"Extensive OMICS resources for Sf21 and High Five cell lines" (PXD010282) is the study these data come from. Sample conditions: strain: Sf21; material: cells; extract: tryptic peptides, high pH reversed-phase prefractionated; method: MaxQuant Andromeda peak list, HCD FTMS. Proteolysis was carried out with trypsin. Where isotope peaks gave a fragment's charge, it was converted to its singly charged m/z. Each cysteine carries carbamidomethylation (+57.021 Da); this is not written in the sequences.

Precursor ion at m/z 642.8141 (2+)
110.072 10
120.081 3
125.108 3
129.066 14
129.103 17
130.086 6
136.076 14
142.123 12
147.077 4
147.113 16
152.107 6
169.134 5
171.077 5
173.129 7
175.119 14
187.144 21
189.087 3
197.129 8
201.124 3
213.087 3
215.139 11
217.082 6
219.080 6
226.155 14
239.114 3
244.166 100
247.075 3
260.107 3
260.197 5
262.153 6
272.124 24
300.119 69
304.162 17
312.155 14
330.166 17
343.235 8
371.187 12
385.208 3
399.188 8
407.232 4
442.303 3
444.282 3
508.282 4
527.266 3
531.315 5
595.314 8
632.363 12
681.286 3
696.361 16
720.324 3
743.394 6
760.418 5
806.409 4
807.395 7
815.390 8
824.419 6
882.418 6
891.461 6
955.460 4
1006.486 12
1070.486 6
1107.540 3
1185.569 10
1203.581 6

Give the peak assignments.
y1-H2O (129.103), y1-NH3 (130.086), y1 (147.113), a2 (187.144), b2-H2O (197.129), b2 (215.139), y2 (260.197), b3-H2O (312.155), b3 (330.166), y3-CH4SO (343.235), y3 (407.232), y4-CH4SO (444.282), y4 (508.282), y5-CH4SO (531.315), y5 (595.314), y6-CH4SO (632.363), y6 (696.361), y7-CH4SO (760.418), y7-H2O (806.409), y7-NH3 (807.395), y7 (824.419), y8-CH4SO (891.461), y8 (955.460), y9-CH4SO (1006.486), y9 (1070.486), y10-CH4SO (1107.540)

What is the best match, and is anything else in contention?
LTDMQTSTM[Oxidation]IK, 99%

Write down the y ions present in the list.
y1, y2, y3, y4, y5, y6, y7, y8 and y9.

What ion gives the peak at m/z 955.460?
Peak m/z 955.460 -> y8: the last 8 residues (MQTSTMIK), charge 1+.